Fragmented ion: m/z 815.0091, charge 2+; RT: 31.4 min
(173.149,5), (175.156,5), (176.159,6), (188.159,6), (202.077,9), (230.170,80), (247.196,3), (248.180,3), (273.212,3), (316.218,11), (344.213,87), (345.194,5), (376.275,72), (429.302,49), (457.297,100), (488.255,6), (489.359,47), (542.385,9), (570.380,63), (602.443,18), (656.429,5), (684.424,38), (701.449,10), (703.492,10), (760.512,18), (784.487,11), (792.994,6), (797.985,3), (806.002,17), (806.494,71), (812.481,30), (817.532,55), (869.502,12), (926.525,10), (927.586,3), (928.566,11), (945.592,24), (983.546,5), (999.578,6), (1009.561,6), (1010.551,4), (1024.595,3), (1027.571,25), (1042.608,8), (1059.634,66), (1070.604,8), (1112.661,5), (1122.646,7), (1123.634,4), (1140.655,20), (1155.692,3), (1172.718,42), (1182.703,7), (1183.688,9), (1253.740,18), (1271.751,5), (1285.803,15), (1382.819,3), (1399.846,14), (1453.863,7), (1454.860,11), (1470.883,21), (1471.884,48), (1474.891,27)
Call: (tmt)-NIINQGGTILK(tmt)
Probability correct: 0.99
Modifications: a TMT 6/10/11-plex tag on the N-terminus and a TMT 6/10/11-plex tag on K11 | Elemental formula: C67[13C]8H131N17[15N]2O20 | Mass error: +0.6 ppm | Intensity explained: 82% | Bonds covered: 10 of 10 | Measured neutral mass: 1628.004 Da | Stretches of unproven order: none
Peaks accounted for: 376.275 [y1], 489.359 [y2], 602.443 [y3], 703.492 [y4], 760.512 [y5], 817.532 [y6], 945.592 [y7], 1059.634 [y8], 1172.718 [y9], 1285.803 [y10], 344.213 [b1], 457.297 [b2], 570.380 [b3], 684.424 [b4], 812.481 [b5], 869.502 [b6], 926.525 [b7], 1027.571 [b8], 1140.655 [b9], 1253.740 [b10], 927.586 [y7-H2O], 928.566 [y7-NH3], 1042.608 [y8-NH3], 1155.692 [y9-NH3], 1009.561 [b8-H2O], 1010.551 [b8-NH3], 1122.646 [b9-H2O], 1123.634 [b9-NH3], 316.218 [a1], 429.302 [a2], 542.385 [a3], 656.429 [a4], 784.487 [a5], 999.578 [a8], 1112.661 [a9], 806.002 [prec-H2O²⁺], 806.494 [prec-NH3²⁺], 230.170 [cleaved tag]

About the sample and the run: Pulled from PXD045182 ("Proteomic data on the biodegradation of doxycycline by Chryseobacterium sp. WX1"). The sample analysed here came from Chryseobacterium sp. P567. Experimental condition: strain: WX1; material: cells; time: 24 h; medium: doxycycline degradation medium. Protease: trypsin. Note that the data were acquired on Orbitrap Exploris 480 with HCD fragmentation.